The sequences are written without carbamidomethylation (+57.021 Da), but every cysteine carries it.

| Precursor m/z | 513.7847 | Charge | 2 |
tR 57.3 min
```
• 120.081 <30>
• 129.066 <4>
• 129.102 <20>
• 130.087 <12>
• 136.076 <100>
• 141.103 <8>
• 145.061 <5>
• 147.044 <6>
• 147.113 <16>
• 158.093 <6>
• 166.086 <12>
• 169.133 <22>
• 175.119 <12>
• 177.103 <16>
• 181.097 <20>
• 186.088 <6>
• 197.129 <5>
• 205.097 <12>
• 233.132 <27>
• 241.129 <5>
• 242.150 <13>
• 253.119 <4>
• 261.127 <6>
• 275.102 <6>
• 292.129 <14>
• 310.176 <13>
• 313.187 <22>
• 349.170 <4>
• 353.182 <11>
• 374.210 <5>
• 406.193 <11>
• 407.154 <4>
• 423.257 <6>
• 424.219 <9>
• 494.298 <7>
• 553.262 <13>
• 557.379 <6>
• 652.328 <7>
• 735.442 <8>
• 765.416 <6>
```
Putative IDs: {"YQLQALYK": 0.99}
Modifications: none
Monoisotopic mass: 1025.5546 Da
Error: +0.3 ppm
Share of listed intensity explained: 43%
Source protein: Lipoprotein (PMI2670, B4EY38)
Residues: 173-180
Order not shown by the fragments: Y1-Q2, L3-Q4
What each peak is:
- y1-H2O, 129.10
- y1-NH3, 130.09
- immonium Y, 136.08
- y1, 147.11
- b2-NH3, 275.10
- b2, 292.13
- y2, 310.18
- internal-LQA, 313.19
- y3, 423.26
- y4, 494.30
- y6, 735.44
Apparently also in the isolation window: M[Oxidation]IIVFGSDK [z=2] - b2 261.13, y3 349.17, b3 374.21, y4 406.19, y5 553.26, y6 652.33, y7 765.42

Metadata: The study covers Candida albicans and Proteus mirabilis HI4320. Sample details: strain: HI4320; medium: KBM cell culture medium; treatment: none (unconditioned medium); time: 5 h. Digestion protease: trypsin. Acquired on Q Exactive HF.